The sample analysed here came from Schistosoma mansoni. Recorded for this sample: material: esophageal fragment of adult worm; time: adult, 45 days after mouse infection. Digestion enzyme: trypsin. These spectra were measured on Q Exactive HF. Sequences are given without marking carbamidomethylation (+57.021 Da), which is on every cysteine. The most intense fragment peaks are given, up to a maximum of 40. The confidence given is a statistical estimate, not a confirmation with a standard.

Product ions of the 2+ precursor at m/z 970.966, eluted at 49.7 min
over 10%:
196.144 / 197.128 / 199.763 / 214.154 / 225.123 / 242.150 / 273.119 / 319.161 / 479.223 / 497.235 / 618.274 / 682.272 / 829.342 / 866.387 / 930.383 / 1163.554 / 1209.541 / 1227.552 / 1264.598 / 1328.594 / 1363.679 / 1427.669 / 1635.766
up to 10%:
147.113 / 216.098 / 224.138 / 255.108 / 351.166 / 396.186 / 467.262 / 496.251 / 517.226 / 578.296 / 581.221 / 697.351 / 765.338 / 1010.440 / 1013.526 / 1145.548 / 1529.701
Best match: QIGNTVTPTVTFTM[Oxidation]DGDK [almost certain, 99%]
Mods: oxidation on M14
Molecular formula: C82H133N21O31S
Explained intensity: 83%
Cleavages seen: 10 of 17
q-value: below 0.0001
Measured neutral mass: 1939.917 Da
Order not shown by the fragments: Q1-I2, G3-T5, P8-V10, M14-D15, G16-D17
What each peak is:
  147.113 y1
  319.161 y3
  581.221 y5
  682.272 y6
  829.342 y7
  930.383 y8
  1227.552 y11
  1328.594 y12
  1427.669 y13
  242.150 b2
  517.226 y5-CH4SO
  618.274 y6-CH4SO
  765.338 y7-CH4SO
  866.387 y8-CH4SO
  1163.554 y11-CH4SO
  1209.541 y11-H2O
  1264.598 y12-CH4SO
  1363.679 y13-CH4SO
  224.138 b2-H2O
  225.123 b2-NH3
  396.186 b4-NH3
  496.251 b5-H2O
  497.235 b5-NH3
  697.351 b7-NH3
  214.154 a2
  216.098 int(NT)
  255.108 int(GNT-H2O)
  273.119 int(GNT)